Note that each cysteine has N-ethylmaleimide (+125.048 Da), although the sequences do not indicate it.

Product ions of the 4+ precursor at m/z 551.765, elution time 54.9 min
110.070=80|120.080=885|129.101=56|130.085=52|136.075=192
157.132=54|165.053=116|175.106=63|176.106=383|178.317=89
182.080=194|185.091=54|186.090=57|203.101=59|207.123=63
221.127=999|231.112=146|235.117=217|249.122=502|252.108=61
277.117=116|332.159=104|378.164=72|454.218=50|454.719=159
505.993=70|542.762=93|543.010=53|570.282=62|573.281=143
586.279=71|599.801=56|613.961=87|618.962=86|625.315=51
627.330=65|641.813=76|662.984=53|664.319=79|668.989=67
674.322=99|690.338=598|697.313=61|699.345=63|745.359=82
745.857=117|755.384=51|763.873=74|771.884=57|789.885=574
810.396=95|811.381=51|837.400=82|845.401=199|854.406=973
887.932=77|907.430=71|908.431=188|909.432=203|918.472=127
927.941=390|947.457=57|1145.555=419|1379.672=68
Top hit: FTTFEAQPHPTHIRPMMY - 0.99
Modified residues: none; Elemental formula: C101H146N26O26S2; Bond coverage: 11 of 17; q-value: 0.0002; Precursor neutral mass: 2203.031 Da; Termini: one end was not made by the enzyme; Residues whose order the peaks leave open: F1-T2, P10-T11, I13-M17
Assignments:
- imm. H, 110.070
- imm. F, 120.080
- imm. Y, 136.075
- int. TT-CO, 175.106
- y1, 182.080
- int. TT-H2O, 185.091
- int. TT, 203.101
- int. PH-CO, 207.123
- a2, 221.127
- b2-H2O, 231.112
- int. PH, 235.117
- b2, 249.122
- int. FE, 277.117
- b3-H2O, 332.159
- int. TFE, 378.164
- y9 2+, 573.281
- y15 3+, 618.962
- y10 2+, 641.813
- y11 2+, 690.338
- b6, 697.313
- b13-H2O 2+, 745.359
- b13-NH3 2+, 745.857
- y13 2+, 789.885
- y6, 810.396
- y14-H2O 2+, 845.401
- y14 2+, 854.406
- y15 2+, 927.941
- y7, 947.457
- y9, 1145.555
- y11, 1379.672

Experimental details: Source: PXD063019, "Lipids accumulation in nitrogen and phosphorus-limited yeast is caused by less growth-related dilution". The study covers Yarrowia lipolytica and Rhodotorula toruloides. Sample conditions: strain: IFO0880; material: cells; method: label-free data-dependent acquisition, Orbitrap Fusion Lumos. The protease here was trypsin. Acquired with HCD fragmentation.